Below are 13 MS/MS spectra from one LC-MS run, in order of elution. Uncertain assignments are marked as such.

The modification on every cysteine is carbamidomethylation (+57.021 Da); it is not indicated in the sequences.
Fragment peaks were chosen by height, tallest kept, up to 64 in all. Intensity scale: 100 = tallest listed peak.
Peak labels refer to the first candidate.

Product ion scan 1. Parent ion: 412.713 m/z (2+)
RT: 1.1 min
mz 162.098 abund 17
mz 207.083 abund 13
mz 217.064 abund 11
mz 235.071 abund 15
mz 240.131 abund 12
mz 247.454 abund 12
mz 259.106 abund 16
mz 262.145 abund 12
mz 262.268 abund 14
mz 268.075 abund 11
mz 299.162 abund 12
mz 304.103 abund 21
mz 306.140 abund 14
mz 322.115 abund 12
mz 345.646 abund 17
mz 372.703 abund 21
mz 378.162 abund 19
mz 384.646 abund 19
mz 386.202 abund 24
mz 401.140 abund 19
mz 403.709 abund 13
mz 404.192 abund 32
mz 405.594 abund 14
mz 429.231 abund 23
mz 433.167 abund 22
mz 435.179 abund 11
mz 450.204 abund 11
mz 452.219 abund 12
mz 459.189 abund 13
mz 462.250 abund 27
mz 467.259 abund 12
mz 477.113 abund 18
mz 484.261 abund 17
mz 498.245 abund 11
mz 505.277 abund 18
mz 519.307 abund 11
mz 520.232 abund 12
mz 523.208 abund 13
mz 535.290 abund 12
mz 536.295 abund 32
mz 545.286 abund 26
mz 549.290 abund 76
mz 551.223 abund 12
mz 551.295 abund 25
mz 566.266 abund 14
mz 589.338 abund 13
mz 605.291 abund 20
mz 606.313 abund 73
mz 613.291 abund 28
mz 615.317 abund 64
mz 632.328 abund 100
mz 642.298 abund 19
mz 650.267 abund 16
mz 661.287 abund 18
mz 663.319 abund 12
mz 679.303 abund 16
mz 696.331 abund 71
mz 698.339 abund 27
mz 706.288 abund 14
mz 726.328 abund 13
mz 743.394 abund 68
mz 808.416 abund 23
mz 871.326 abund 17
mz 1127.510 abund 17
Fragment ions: {"y2 +DK": 262.145, "y4 +SI": 462.250, "y5 +S": 549.290, "y6 +M[Oxidation]": 696.331, "b4": 450.204, "y6-CH4SO": 632.328, "y6-NH3": 679.303, "b2-NH3": 259.106, "b4-NH3": 433.167, "b5-H2O": 545.286, "b6-NH3": 661.287, "parent-H2O(2+)": 403.709, "parent-NH3(2+)": 404.192}
Match: KM[Oxidation]SSIDK, 0.98
Molecular formula: C33H61N9O13S | Bonds covered: 5 of 6

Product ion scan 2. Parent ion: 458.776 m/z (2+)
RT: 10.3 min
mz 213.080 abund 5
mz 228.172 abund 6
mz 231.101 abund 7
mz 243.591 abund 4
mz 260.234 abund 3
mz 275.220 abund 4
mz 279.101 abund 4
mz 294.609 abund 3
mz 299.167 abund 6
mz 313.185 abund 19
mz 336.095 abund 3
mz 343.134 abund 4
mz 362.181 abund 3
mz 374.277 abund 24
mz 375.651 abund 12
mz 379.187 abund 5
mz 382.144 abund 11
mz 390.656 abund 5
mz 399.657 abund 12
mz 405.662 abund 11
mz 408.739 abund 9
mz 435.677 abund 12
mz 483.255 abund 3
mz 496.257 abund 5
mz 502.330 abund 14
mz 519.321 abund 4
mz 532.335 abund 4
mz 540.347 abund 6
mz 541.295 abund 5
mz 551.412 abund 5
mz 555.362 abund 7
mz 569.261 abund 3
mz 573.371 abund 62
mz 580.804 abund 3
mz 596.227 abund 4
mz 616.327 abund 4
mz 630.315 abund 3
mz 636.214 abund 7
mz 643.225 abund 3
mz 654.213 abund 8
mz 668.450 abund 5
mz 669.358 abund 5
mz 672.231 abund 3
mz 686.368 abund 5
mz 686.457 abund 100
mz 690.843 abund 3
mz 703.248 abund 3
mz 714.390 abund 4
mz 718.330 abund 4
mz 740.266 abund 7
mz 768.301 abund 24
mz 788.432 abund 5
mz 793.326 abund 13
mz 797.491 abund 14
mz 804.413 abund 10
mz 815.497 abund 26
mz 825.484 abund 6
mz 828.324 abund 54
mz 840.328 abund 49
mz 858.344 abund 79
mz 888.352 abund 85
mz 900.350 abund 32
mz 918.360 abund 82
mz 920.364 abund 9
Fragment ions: {"y3 +VKK": 374.277, "y4 +Q": 502.330, "y5 +A": 573.371, "y6 +I": 686.457, "y7 +E": 815.497, "b2 +TE": 231.101, "y7-H2O": 797.491, "int. IAQ": 313.185}
Match: TEIAQVKK, 0.90; TELANLKK, 0.10
Another sequence also explains some of the peaks.
Molecular formula: C40H73N11O13 | Bonds covered: 5 of 7

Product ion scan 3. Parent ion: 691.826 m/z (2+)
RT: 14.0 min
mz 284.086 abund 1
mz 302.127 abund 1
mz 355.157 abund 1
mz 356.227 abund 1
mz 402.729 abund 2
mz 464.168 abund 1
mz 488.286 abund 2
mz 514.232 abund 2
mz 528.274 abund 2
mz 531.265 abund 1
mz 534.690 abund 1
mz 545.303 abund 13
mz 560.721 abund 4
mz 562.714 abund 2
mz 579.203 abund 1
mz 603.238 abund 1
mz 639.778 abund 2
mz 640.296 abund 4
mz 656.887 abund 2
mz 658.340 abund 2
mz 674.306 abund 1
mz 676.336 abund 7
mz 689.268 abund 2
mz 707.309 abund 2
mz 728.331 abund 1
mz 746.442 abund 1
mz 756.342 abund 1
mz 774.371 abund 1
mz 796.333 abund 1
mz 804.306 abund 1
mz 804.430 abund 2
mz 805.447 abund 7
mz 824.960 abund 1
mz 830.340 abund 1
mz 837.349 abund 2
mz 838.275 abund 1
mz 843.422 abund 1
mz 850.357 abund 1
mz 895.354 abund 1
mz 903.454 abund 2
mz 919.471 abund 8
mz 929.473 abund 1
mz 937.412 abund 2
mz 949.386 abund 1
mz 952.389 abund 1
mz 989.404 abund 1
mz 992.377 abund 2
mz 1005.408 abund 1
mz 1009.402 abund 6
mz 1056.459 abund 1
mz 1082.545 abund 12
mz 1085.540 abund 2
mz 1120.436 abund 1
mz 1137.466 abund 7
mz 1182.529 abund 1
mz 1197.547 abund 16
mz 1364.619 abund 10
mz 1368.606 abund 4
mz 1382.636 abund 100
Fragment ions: {"y4": 488.286, "y5 +G": 545.303, "y6 +M": 676.336, "y7 +K": 804.430, "y7(2+)": 402.729, "y8 +D": 919.471, "y9 +Y": 1082.545, "y10 +D": 1197.547, "b5": 579.203, "b6 +K": 707.309, "b8 +MG": 895.354, "b9 +N": 1009.402, "b10 +Q": 1137.466, "y3-H2O": 356.227, "y5-NH3": 528.274, "b3-NH3": 284.086, "b9-NH3": 992.377, "b10-NH3": 1120.436, "b10-NH3(2+)": 560.721, "parent": 1382.636}
Match: NADYDKMGNQVK, 0.99
Molecular formula: C57H91N17O21S | Bonds covered: 9 of 11

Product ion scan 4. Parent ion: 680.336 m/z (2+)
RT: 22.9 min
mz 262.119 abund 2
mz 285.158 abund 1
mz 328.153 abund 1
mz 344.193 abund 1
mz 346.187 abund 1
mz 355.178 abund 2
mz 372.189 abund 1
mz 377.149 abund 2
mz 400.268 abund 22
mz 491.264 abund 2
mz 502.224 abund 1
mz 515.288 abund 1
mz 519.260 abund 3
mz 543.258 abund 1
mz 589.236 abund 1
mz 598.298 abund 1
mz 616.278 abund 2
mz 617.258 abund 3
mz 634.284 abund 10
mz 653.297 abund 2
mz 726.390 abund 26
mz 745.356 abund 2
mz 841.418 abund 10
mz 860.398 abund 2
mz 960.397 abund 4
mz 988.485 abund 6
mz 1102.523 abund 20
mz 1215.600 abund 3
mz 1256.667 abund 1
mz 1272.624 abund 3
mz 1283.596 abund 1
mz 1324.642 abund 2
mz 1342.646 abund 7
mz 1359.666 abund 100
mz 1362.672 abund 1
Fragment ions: {"y3 +PRK": 400.268, "y4 +D": 515.288, "y6 +PN": 726.390, "y7 +D": 841.418, "y8 +F": 988.485, "y9 +N": 1102.523, "y10 +I": 1215.600, "y11 +G": 1272.624, "b4": 372.189, "b5 +F": 519.260, "b6 +D": 634.284, "b9 +PND": 960.397, "y6-NH3(2+)": 355.178, "y9-NH3(2+)": 543.258, "b5-NH3": 502.224, "b6-H2O": 616.278, "b6-NH3": 617.258, "a4": 344.193, "a5": 491.264, "parent": 1359.666, "int. NF": 262.119, "int. GIN": 285.158, "int. NFD": 377.149}
Match: SGINFDPNDPRK, 0.99
Molecular formula: C58H90N18O20 | Bonds covered: 8 of 11

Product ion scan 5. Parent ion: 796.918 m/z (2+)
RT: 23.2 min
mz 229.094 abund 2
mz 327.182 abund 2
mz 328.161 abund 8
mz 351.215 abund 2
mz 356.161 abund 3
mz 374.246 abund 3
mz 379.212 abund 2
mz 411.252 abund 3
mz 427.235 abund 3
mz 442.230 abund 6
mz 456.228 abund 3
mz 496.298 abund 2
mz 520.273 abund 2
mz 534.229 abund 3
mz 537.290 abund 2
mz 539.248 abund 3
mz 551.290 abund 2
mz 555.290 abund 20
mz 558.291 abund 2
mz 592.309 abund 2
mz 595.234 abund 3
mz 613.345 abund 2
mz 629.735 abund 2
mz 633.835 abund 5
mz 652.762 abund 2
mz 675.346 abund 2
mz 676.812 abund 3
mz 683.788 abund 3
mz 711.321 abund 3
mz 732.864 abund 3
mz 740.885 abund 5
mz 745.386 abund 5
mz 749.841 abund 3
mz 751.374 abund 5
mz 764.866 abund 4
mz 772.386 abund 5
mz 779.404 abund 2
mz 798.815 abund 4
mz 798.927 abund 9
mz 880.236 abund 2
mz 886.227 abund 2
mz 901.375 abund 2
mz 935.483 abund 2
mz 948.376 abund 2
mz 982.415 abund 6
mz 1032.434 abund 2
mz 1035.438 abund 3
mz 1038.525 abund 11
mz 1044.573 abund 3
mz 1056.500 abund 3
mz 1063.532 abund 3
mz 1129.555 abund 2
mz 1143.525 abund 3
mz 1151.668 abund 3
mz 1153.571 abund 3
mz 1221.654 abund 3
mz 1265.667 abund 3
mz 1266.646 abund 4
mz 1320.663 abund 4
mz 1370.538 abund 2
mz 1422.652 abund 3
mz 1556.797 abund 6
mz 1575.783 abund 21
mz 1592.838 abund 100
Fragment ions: {"y3 +HVR": 411.252, "y9": 1038.525, "y11 +NI": 1265.667, "b2 +NN": 229.094, "b3 +V": 328.161, "b5 +NI": 555.290, "b7-NH3": 751.374}
Match: NNVNINVNNSVHVR, 0.90
Molecular formula: C65H109N25O22 | Bonds covered: 4 of 13

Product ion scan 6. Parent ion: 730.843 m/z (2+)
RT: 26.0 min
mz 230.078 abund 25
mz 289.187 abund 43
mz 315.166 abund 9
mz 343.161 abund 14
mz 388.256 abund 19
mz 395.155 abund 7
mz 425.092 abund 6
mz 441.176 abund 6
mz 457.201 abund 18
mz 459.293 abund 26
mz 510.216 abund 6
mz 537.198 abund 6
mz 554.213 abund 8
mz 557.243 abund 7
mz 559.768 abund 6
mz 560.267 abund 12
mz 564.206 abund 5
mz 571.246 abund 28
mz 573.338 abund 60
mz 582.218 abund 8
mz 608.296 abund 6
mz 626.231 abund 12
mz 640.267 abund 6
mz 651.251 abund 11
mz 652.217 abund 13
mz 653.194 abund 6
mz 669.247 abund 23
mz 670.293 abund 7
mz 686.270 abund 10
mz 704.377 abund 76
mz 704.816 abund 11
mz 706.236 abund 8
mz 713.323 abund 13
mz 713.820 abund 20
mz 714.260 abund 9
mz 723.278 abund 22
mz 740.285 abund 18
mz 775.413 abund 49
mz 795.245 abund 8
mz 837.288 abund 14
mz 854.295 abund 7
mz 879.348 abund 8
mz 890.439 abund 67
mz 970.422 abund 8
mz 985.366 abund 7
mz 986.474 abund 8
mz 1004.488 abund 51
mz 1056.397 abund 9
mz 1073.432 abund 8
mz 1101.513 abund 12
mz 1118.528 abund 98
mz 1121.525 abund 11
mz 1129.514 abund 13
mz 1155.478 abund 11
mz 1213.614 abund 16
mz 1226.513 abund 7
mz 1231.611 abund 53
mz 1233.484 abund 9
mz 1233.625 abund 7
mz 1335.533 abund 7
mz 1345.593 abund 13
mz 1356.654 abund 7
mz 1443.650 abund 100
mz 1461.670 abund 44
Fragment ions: {"y3 +AAK": 289.187, "y4 +V": 388.256, "y5 +A": 459.293, "y6 +N": 573.338, "y7 +M": 704.377, "y8 +A": 775.413, "y9 +D": 890.439, "y10 +N": 1004.488, "y11 +N": 1118.528, "y11(2+)": 559.768, "y12 +L": 1231.611, "b2 +DN": 230.078, "b3 +L": 343.161, "b4 +N": 457.201, "b5 +N": 571.246, "b6 +D": 686.270, "b10": 1073.432, "y10-H2O": 986.474, "b6-NH3": 669.247, "b7-NH3": 740.285, "b9-NH3": 985.366, "b10-NH3": 1056.397, "b11-NH3": 1155.478, "b12-NH3": 1226.513, "a3": 315.166}
Match: DNLNNDAMNAVAAK, 0.99
Molecular formula: C58H97N19O23S | Bonds covered: 10 of 13

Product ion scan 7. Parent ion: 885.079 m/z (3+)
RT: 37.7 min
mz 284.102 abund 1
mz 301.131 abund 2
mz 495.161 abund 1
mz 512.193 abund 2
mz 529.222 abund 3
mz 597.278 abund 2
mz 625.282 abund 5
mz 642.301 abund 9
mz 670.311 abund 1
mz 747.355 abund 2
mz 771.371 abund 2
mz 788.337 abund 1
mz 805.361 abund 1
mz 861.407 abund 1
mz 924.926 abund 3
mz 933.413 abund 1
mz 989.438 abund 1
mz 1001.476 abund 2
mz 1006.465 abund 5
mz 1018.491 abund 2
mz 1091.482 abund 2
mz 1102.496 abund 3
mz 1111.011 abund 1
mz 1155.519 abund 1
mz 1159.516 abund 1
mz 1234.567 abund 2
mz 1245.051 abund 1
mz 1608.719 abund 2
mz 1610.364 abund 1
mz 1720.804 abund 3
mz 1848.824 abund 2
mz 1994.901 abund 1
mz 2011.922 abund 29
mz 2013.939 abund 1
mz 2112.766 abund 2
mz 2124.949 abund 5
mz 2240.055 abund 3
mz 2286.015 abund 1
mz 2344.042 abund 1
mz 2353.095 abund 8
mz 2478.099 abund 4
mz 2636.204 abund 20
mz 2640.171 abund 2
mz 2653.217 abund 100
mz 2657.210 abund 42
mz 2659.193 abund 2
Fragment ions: {"y7": 771.371, "y9 +TE": 1001.476, "y10 +T": 1102.496, "y15": 1720.804, "y16 +Q": 1848.824, "y16(2+)": 924.926, "y17 +Y": 2011.922, "y17(2+)": 1006.465, "y20 +NNI": 2353.095, "b2 +WN": 301.131, "b4 +NN": 529.222, "b5 +I": 642.301, "b6 +Y": 805.361, "b7 +Q": 933.413, "y17-NH3": 1994.901, "y19-H2O(2+)": 1111.011, "b2-NH3": 284.102, "b4-NH3": 512.193, "b5-NH3": 625.282, "b6-NH3": 788.337, "b21-H2O(2+)": 1245.051, "parent": 2653.217}
Match: WNNNIYQLNPYMTTEANHNTSK, 0.90
Molecular formula: C115H169N33O38S | Bonds covered: 8 of 21

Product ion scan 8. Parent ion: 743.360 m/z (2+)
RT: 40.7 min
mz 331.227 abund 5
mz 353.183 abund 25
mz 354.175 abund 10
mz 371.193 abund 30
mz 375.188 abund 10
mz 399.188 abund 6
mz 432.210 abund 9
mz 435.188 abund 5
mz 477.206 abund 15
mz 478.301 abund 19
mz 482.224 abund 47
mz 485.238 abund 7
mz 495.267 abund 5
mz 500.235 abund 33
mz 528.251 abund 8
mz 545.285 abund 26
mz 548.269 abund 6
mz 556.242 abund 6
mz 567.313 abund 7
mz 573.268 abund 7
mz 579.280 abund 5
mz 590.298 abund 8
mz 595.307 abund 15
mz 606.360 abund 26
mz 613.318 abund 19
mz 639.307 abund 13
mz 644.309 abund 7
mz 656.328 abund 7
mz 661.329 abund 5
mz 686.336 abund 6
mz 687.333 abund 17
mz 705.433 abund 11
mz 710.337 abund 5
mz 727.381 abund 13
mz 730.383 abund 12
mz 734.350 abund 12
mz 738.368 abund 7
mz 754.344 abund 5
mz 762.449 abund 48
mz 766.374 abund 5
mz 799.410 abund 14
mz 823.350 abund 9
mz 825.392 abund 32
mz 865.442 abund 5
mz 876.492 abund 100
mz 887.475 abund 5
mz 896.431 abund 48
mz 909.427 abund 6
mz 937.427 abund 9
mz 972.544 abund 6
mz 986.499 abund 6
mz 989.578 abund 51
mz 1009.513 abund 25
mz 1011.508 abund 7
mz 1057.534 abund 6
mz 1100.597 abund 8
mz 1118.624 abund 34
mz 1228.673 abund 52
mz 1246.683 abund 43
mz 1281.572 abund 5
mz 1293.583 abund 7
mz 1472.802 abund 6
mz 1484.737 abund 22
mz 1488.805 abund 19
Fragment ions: {"y6": 738.368, "y7 +S": 825.392, "y8 +A": 896.431, "y9 +L": 1009.513, "b4": 477.206, "b5 +L": 590.298, "b6 +A": 661.329, "b5-NH3": 573.268, "b6-NH3": 644.309, "parent-H2O(2+)": 734.350}
Match: TNNFLASVCFANK, 0.90
Molecular formula: C65H100N18O20S | Bonds covered: 4 of 12

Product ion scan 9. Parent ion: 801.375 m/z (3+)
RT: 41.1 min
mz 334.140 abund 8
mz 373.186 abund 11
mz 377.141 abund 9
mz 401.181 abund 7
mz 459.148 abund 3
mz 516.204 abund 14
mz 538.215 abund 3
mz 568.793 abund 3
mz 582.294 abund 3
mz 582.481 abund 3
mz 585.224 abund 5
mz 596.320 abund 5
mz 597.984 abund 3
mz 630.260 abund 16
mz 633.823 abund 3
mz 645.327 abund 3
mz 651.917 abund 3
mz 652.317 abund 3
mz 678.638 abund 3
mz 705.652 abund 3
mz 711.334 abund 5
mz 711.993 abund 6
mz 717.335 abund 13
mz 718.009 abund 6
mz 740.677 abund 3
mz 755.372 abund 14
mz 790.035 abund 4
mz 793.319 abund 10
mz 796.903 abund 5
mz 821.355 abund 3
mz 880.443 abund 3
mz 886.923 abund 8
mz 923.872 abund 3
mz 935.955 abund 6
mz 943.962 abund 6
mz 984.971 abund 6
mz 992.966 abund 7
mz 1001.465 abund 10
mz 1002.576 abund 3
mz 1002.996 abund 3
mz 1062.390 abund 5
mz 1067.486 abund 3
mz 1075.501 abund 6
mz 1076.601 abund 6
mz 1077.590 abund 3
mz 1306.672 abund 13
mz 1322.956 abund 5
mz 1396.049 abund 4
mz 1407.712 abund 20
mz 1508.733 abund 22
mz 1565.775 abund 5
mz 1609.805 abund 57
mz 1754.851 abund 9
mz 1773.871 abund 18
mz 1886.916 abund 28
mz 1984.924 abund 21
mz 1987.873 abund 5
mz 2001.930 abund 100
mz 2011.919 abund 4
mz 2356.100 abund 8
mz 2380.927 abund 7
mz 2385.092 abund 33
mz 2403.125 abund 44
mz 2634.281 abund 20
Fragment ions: {"y10": 1076.601, "y11(2+) +D": 596.320, "y12 +D": 1306.672, "y13 +T": 1407.712, "y14 +T": 1508.733, "y15 +T": 1609.805, "y16(2+) +Y": 886.923, "y17 +N": 1886.916, "y17(2+)": 943.962, "y18 +D": 2001.930, "y18(2+)": 1001.465, "b4": 401.181, "b5 +D": 516.204, "b6 +N": 630.260, "b7 +Y": 793.319, "y12-NH3(2+)": 645.327, "y15-NH3(2+)": 796.903, "y16-H2O": 1754.851, "y18-NH3": 1984.924, "y18-NH3(2+)": 992.966, "a4": 373.186, "int. AFD": 334.140}
Match: [Gln->pyro-Glu]-QAAFDNYTTTDDHGMHIIGLAK, 0.90
Molecular formula: C105H156N28O35S | Bonds covered: 9 of 21

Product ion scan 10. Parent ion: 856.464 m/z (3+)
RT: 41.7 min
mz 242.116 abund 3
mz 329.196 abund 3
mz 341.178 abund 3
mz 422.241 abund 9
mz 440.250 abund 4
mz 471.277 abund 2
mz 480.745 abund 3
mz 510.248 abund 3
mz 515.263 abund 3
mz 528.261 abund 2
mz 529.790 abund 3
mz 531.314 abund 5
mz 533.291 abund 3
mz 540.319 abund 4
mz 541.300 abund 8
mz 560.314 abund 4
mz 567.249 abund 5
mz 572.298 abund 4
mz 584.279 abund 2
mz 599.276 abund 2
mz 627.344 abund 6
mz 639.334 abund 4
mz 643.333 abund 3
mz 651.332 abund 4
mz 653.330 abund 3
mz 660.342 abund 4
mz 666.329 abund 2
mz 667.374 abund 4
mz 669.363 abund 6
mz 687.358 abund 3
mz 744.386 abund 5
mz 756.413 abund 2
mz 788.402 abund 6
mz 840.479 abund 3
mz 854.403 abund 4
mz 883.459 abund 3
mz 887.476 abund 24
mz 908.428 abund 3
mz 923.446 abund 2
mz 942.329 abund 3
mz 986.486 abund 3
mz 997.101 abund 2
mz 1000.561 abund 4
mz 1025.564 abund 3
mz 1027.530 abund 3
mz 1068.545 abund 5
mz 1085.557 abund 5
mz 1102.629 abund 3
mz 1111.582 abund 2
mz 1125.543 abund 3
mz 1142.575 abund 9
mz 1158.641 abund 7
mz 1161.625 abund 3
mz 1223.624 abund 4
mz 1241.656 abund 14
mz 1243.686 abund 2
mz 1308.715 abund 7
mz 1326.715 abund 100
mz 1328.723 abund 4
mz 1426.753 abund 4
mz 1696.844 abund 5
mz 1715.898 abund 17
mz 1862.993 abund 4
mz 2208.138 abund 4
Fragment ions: {"y5": 660.342, "y6 +Q": 788.402, "y7 +V": 887.476, "y8 +I": 1000.561, "y10 +GT": 1158.641, "y12 +PA": 1326.715, "b7": 687.358, "b8 +G": 744.386, "b10 +QN": 986.486, "b11 +V": 1085.557, "b12 +G": 1142.575, "b13 +V": 1241.656, "y4-NH3": 515.263, "y12-H2O": 1308.715, "y18-H2O": 1862.993, "b3-H2O": 242.116, "b4-H2O": 341.178, "b6-H2O": 541.300, "b7-H2O": 669.363, "b11-NH3": 1068.545, "b12-NH3": 1125.543, "b13-H2O": 1223.624, "int. PAGTI": 440.250}
Match: TASVTVQGQNVGVPAGTIVQQWQAK, 0.90
Molecular formula: C112H183N33O36 | Bonds covered: 11 of 24

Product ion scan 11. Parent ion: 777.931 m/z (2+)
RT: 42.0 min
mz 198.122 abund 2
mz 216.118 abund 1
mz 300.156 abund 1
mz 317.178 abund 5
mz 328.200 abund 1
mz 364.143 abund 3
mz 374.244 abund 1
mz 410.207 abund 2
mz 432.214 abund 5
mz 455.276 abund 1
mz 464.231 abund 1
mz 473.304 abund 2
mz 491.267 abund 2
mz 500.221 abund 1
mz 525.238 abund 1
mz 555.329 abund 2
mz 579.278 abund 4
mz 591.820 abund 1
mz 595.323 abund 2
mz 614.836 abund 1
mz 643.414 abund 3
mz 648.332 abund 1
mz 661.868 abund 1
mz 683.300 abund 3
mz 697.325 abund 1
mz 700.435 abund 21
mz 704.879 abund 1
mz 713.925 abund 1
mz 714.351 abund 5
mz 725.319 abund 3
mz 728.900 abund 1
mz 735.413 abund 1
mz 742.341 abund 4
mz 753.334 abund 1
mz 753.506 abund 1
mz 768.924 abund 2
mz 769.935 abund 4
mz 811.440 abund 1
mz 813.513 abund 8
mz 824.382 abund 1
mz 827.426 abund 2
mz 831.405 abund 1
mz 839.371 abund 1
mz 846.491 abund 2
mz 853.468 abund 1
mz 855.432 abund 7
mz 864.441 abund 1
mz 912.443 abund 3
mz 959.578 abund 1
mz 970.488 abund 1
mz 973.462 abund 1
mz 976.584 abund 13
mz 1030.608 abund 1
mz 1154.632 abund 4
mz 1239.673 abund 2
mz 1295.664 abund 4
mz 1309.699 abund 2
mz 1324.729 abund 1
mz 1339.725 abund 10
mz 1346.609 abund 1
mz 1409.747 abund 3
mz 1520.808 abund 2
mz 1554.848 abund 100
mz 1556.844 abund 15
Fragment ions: {"y3 +NIK": 374.244, "y4 +V": 473.304, "y6 +GL": 643.414, "y7 +G": 700.435, "y8 +I": 813.513, "y9 +Y": 976.584, "y12 +TDF": 1339.725, "b3 +SKT": 317.178, "b4 +D": 432.214, "b5 +F": 579.278, "b6 +Y": 742.341, "b7 +I": 855.432, "b8 +G": 912.443, "b12": 1295.664, "b12(2+)": 648.332, "b13(2+) +I": 704.879, "b2-H2O": 198.122, "b3-NH3": 300.156, "b6-NH3": 725.319, "a6": 714.351, "a7": 827.426, "parent-H2O(2+)": 768.924, "parent": 1554.848}
Match: SKTDFYIGGLVNIK, 0.99
Molecular formula: C72H115N17O21 | Bonds covered: 11 of 13
Likely interfering peptide: VFYDAIDIIETKK, charge 2, m/z 777.93; its peaks: b3 410.207, b4 525.238, b7 824.382, y7 846.491, y8 959.578, y9 1030.608

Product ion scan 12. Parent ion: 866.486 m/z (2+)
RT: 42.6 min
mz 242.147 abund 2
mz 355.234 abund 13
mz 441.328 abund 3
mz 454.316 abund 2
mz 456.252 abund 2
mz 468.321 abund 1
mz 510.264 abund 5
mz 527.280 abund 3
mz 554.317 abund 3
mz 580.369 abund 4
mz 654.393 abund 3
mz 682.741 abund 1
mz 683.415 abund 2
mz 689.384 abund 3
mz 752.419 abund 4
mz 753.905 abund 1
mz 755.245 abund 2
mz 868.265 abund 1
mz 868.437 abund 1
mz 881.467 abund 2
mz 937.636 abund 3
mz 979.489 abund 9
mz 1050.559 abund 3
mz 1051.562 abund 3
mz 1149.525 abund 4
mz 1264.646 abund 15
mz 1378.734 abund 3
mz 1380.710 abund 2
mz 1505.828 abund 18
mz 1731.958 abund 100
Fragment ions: {"y9": 1050.559, "y11 +VD": 1264.646, "y12(2+) +I": 689.384, "b3 +LIQ": 355.234, "b4 +I": 468.321, "parent": 1731.958, "y9 13C": 1051.562}
Match: LIQIVDAIDGDKIYR, 0.60

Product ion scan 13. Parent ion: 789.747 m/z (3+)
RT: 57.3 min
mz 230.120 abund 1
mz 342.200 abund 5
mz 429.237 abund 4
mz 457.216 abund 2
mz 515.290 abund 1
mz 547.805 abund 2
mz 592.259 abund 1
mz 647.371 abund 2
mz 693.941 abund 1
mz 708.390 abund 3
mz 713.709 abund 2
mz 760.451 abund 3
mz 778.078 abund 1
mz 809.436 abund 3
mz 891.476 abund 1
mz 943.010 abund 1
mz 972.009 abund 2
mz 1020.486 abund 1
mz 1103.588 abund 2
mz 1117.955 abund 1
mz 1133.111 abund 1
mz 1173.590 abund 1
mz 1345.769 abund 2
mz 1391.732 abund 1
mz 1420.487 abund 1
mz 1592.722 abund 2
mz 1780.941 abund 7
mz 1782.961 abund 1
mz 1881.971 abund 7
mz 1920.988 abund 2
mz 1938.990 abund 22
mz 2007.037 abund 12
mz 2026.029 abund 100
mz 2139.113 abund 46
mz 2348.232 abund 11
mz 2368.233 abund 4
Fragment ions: {"y6": 647.371, "y7 +L": 760.451, "y10 +DDI": 1103.588, "y15(2+)": 809.436, "y16 +Y": 1780.941, "y17 +T": 1881.971, "y18 +G": 1938.990, "y19 +S": 2026.029, "y20 +I": 2139.113, "y20(3+)": 713.709, "b3 +DLI": 342.200, "b4 +S": 429.237, "y18-H2O": 1920.988}
Match: DLISGTYSDAKIDDILNSVLSK, 0.90
Molecular formula: C103H171N25O38 | Bonds covered: 9 of 21

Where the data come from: In terms of species, the sample is from Flavobacterium johnsoniae. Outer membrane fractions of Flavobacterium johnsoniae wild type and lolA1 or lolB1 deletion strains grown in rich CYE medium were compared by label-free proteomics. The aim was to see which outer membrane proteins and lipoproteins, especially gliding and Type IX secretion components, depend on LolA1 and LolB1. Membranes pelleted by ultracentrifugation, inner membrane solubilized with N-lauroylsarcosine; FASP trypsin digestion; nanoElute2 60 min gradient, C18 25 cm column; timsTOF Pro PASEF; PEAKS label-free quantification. Digestion protease: trypsin. Note that the instrument was timsTOF Pro.